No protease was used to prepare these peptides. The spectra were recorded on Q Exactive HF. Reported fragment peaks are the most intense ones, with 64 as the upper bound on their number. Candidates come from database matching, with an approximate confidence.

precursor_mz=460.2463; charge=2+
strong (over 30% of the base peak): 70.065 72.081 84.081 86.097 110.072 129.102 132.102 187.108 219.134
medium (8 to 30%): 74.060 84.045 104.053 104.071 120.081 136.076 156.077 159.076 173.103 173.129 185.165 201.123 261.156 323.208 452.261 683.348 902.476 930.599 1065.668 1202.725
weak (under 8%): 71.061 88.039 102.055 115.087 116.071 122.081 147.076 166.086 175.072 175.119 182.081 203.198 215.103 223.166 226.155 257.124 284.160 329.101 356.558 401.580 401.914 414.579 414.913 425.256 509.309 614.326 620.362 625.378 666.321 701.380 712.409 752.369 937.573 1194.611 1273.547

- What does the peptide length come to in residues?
  9 residues long.

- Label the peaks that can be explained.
  m/z 132.102: y1
m/z 219.134: y2
m/z 159.076: b2
m/z 614.326: b6
m/z 201.123: y2-H2O
m/z 683.348: b7-H2O
m/z 72.081: imm. V
m/z 84.081: imm. K-NH3
m/z 86.097: imm. L/I

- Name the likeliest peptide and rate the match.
  SAKVNNSSL
Match probability: 95%

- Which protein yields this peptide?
  Non-selective voltage-gated ion channel VDAC1 (VDAC1, P21796, Homo sapiens), residues 234 to 242; the same sequence is also encoded elsewhere (other genes: 1).

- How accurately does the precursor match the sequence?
  The m/z calculates to 460.2458, so the error is +1.1 ppm.

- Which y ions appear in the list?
  y1 and y2.